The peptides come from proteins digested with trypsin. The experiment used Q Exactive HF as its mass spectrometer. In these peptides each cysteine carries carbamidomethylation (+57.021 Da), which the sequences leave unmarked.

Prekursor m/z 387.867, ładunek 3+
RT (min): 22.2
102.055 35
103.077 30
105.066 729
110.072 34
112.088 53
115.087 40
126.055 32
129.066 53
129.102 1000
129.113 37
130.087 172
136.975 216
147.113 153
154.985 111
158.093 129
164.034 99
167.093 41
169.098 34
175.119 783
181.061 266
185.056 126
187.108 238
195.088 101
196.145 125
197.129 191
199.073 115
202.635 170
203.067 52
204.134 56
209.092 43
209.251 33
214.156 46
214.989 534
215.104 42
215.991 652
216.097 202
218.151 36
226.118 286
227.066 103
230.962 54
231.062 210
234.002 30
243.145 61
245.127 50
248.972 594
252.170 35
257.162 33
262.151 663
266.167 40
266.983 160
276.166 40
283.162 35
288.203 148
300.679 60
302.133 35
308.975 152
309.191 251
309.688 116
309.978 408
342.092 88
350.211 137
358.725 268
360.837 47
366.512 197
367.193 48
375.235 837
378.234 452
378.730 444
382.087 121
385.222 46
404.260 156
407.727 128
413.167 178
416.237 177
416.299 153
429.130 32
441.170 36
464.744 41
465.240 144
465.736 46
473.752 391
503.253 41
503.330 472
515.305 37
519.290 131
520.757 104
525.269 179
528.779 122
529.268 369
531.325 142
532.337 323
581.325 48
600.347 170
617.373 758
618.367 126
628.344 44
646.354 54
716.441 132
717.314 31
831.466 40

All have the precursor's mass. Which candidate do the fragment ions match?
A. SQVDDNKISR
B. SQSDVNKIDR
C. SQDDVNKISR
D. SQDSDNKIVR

C: SQDDVNKISR. Match counts for b and y ions: 9 for A, 5 for B, 13 for C and 5 for D.

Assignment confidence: 99%
Fragment assignments:
mz,ion
175.119,y1
262.151,y2
375.235,y3
503.330,y4
252.170,y4^2+
617.373,y5
309.191,y5^2+
716.441,y6
358.725,y6^2+
831.466,y7
416.237,y7^2+
473.752,y8^2+
216.097,b2
158.093,y1-17
245.127,y2-17
600.347,y5-17
300.679,y5-17^2+
350.211,y6-17^2+
407.727,y7-17^2+
464.744,y8-18^2+
465.240,y8-17^2+
528.779,y9-18^2+
529.268,y9-17^2+
199.073,b2-17
429.130,b4-17
112.088,Imm-R-17
129.113,Imm-R